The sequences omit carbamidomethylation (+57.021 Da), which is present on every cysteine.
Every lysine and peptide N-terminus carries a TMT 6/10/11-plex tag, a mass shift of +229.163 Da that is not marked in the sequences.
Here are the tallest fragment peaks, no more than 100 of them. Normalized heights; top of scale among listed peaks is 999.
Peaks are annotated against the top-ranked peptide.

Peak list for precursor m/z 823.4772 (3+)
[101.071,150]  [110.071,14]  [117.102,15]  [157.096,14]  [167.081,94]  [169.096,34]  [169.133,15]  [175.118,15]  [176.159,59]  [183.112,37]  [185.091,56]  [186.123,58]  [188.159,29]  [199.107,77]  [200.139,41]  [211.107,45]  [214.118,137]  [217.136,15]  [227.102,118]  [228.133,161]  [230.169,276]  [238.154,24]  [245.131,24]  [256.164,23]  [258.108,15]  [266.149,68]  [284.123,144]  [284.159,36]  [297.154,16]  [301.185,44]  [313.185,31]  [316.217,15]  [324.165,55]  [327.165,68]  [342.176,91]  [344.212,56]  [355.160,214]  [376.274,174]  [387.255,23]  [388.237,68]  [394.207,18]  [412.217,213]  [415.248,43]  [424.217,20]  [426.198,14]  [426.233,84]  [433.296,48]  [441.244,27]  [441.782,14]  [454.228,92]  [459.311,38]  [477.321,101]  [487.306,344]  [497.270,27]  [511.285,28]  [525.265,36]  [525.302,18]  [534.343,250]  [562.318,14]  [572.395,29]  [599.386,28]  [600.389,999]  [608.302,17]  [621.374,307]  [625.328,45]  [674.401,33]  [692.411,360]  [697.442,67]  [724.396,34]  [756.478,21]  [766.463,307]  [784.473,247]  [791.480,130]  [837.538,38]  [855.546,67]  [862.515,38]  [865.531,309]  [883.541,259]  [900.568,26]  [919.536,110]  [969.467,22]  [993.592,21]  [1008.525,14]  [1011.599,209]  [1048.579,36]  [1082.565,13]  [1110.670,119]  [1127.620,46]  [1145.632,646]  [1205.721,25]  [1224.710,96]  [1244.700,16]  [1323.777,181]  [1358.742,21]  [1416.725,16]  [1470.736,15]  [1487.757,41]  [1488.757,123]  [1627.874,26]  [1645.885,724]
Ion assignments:
376.274,y1 +K
477.321,y2 +T
534.343,y3 +G
621.374,y4 +S
692.411,y5 +A
791.480,y6 +V
862.515,y7 +A
919.536,y8 +G
1048.579,y9 +E
1145.632,y10 +P
1244.700,y11 +V
1358.742,y12 +N
388.237,b2 +SA
487.306,b3 +V
600.389,b4 +L
697.442,b5 +P
784.473,b6 +S
883.541,b7 +V
1011.599,b8 +Q
1110.670,b9 +V
1224.710,b10 +N
1323.777,b11 +V
674.401,y5-18
1127.620,y10-18
766.463,b6-18
865.531,b7-18
993.592,b8-18
459.311,a3
572.395,a4
756.478,a6
855.546,a7
157.096,internal PS-28
167.081,internal PS-18
185.091,internal PS
186.123,internal VN-28
199.107,internal PE-28
200.139,internal VQ-28
214.118,internal VN
227.102,internal PE
228.133,internal VQ
258.108,internal EGA
266.149,internal PSV-18
284.123,internal PEG
284.159,internal PSV
313.185,internal VNV
342.176,internal QVN
355.160,internal PEGA
412.217,internal PSVQ
441.244,internal VQVN
454.228,internal PEGAV
511.285,internal PSVQV
525.265,internal PEGAVA
625.328,internal PSVQVN
101.071,imm. Q
230.169,whole tag
Match: SAVLPSVQVNVPEGAVASGTK
Confidence in the match: very strong
Modifications: only the fixed ones | Molecular formula: C103[13C]8H188N26[15N]2O34 | Calculated mass: 2467.4052 Da | Precursor error: +1.9 ppm | Matched intensity: 79% | Order not shown by the fragments: S1-A2

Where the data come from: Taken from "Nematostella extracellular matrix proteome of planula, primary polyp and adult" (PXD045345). The sample was obtained from Nematostella vectensis. Sample details: material: decellularized mesoglea (extracellular matrix). Proteins were digested with trypsin. The mass spectrometer used for acquisition was Q Exactive.